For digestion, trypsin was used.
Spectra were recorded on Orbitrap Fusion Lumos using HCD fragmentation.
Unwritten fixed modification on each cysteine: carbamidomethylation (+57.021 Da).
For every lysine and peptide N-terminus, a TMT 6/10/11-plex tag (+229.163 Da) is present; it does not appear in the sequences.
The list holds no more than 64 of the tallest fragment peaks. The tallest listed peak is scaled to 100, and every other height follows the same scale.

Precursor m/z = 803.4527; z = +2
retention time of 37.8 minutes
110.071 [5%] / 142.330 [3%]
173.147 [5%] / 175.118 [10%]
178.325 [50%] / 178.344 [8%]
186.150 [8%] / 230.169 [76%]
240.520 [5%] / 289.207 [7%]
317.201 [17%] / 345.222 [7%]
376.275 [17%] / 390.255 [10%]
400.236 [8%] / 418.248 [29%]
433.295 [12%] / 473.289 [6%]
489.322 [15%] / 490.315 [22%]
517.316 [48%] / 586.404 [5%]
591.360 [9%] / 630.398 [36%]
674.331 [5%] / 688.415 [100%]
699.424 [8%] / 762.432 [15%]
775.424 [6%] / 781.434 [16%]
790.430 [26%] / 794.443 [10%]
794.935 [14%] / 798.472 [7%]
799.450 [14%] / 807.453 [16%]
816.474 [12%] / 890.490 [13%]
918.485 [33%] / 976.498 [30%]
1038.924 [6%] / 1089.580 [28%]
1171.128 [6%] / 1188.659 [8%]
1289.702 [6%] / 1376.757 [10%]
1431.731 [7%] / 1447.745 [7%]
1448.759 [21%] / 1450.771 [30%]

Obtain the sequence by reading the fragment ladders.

The precursor ion (m/z 803.4527, charge 2+) has a neutral mass of 1604.891 Da.

Stepping through the y ions from the C-terminus, beginning from water plus a proton (19.018):
y1 376.275: +357.257 = K(+229.16)
y2 433.295: +57.020 = G
y3 490.315: +57.020 = G
y4 591.360: +101.045 = T
y5 688.415: +97.055 = P
y6 816.474: +128.059 = Q
y7 976.498: +160.024 = C(+57.02)
y8 1089.580: +113.082 = L/I
y9 1188.659: +99.079 = V
y10 1289.702: +101.043 = T
From the final y ion to the full peptide (MH+): 316.20 = S with the terminal +229.16

The b ions, taken from the N-terminus, build up from a proton (1.007):
b1 317.201: +316.194 = S with the terminal +229.16
b2 418.248: +101.047 = T
b3 517.316: +99.068 = V
b4 630.398: +113.082 = L/I
b5 790.430: +160.032 = C(+57.02)
b6 918.485: +128.055 = Q

We match the spectrum to STVLCQPTGGK, calculated mass 1604.896 Da. Telling L from I takes more than these masses.

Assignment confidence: 99%
Peak annotations: 230.17 [intact tag]; 289.21 [a1]; 317.20 [b1]; 376.28 [y1]; 390.26 [a2]; 400.24 [b2-H2O]; 418.25 [b2]; 433.30 [y2]; 473.29 [y3-NH3]; 489.32 [a3]; 490.32 [y3]; 517.32 [b3]; 591.36 [y4]; 630.40 [b4]; 688.42 [y5]; 762.43 [a5]; 790.43 [b5]; 794.44 [parent-H2O++]; 794.94 [parent-NH3++]; 798.47 [y6-H2O]; 799.45 [y6-NH3]; 816.47 [y6]; 890.49 [a6]; 918.49 [b6]; 976.50 [y7]; 1089.58 [y8]; 1188.66 [y9]; 1289.70 [y10]